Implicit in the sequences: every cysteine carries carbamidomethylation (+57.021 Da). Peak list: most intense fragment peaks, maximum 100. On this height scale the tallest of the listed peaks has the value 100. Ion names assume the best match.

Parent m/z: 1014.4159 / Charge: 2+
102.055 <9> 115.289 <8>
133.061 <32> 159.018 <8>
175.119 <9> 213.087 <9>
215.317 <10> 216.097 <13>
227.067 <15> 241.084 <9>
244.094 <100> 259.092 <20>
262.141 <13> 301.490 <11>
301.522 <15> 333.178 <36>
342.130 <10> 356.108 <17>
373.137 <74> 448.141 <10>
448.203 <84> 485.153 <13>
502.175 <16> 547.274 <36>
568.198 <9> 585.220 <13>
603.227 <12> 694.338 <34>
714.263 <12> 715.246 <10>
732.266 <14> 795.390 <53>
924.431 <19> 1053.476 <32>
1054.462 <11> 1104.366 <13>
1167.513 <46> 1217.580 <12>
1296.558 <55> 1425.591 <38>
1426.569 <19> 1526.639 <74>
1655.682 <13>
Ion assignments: y(2) 262.141; y(3) 333.178; y(4) 448.203; y(5) 547.274; y(6) 694.338; y(7) 795.390; y(8) 924.431; y(9) 1053.476; y(10) 1167.513; y(11) 1296.558; y(12) 1425.591; y(13) 1526.639; y(14) 1655.682; b(2) 244.094; b(3) 373.137; b(4) 502.175; b(5) 603.227; b(6) 732.266; b(2)-NH3 227.067; b(3)-NH3 356.108; b(4)-NH3 485.153; b(5)-H2O 585.220; b(6)-H2O 714.263; b(6)-NH3 715.246; a(2) 216.097; int. EE-H2O 241.084; int. EE 259.092; Imm-E 102.055
Leading candidate: DQEETEENEETFVDADK
Conf.: 0.99
Competing matches: none
Chemical formula: C82H122N20O40; Theoretical neutral mass: 2026.8127 Da; Intensity explained: 82%; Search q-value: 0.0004

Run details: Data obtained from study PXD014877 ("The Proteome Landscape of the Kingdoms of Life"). A survey of the proteomes of about 100 taxonomically diverse organisms from all kingdoms of life (bacteria, archaea, protists, fungi, plants, animals), measured with one standardized workflow using a microstructured chromatography column. Eukaryotic digests were split into 8 high-pH reversed-phase fractions, while prokaryotes were measured as single runs. The data are used to compare proteome composition across species and to train peptide property prediction. Peptides were generated by digestion with trypsin. Mass spectrometer Q Exactive, fragmentation HCD.